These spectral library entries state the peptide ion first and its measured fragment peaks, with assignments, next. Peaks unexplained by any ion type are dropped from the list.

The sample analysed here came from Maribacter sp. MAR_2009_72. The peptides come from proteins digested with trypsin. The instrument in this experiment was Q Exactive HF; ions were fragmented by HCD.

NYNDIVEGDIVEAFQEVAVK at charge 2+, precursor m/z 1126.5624
Mz = 1860.954 int = 12 id = y17
Mz = 1745.945 int = 12 id = y16
Mz = 1632.847 int = 84 id = y15
Mz = 1533.780 int = 96 id = y14
Mz = 1515.762 int = 13 id = y14-H2O
Mz = 1404.737 int = 87 id = y13
Mz = 1347.709 int = 20 id = y12
Mz = 1232.691 int = 29 id = y11
Mz = 1119.609 int = 49 id = y10
Mz = 1020.546 int = 43 id = y9
Mz = 891.495 int = 33 id = y8
Mz = 820.459 int = 27 id = y7
Mz = 719.338 int = 16 id = b6
Mz = 702.308 int = 13 id = b6-NH3
Mz = 673.390 int = 17 id = y6
Mz = 620.268 int = 37 id = b5
Mz = 603.239 int = 17 id = b5-NH3
Mz = 592.271 int = 32 id = a5
Mz = 545.329 int = 14 id = y5
Mz = 507.183 int = 100 id = b4
Mz = 506.226 int = 8 id = int(YNDI)
Mz = 490.156 int = 33 id = b4-NH3
Mz = 489.178 int = 8 id = b4-H2O
Mz = 416.286 int = 20 id = y4
Mz = 393.140 int = 19 id = int(YND)
Mz = 392.155 int = 11 id = b3
Mz = 375.129 int = 12 id = b3-NH3
Mz = 343.161 int = 39 id = int(NDI)
Mz = 317.218 int = 24 id = y3
Mz = 278.114 int = 64 id = b2
Mz = 261.087 int = 9 id = b2-NH3
Mz = 250.119 int = 50 id = a2
Mz = 230.077 int = 17 id = int(ND)
Probability: 0.99